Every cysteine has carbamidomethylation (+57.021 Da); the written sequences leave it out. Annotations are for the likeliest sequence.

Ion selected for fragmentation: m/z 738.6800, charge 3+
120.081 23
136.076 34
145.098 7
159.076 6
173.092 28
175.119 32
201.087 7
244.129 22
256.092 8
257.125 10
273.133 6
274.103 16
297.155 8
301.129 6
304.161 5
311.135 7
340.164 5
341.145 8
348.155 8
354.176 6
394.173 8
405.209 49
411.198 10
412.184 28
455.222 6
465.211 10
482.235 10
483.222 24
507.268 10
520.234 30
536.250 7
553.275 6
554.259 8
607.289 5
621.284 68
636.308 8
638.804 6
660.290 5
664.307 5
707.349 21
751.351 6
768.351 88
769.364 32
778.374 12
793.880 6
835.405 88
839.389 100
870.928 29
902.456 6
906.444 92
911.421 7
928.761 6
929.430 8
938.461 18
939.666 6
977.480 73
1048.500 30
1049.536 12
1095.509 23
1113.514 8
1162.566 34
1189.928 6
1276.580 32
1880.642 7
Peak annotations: {"120.081": "Imm-F", "136.076": "Imm-Y", "175.119": "y1", "304.161": "y2", "348.155": "internal PSY", "405.209": "y3", "411.198": "y7-H2O++", "465.211": "b8++", "520.234": "y4", "621.284": "y5", "768.351": "y6", "839.389": "y7", "938.461": "y8"}
Top hit: (ac)-NDQGNRTTPSYVAFTDTER [high, 90%]
Theoretical neutral mass: 2212.9985 Da
Precursor mass error: +8.9 ppm
Neutral mass: 2213.018 Da
Stretches of unproven order: N1-T8, P9-Y11

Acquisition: Sample source (organism): Homo sapiens. Fragment ions were generated by HCD.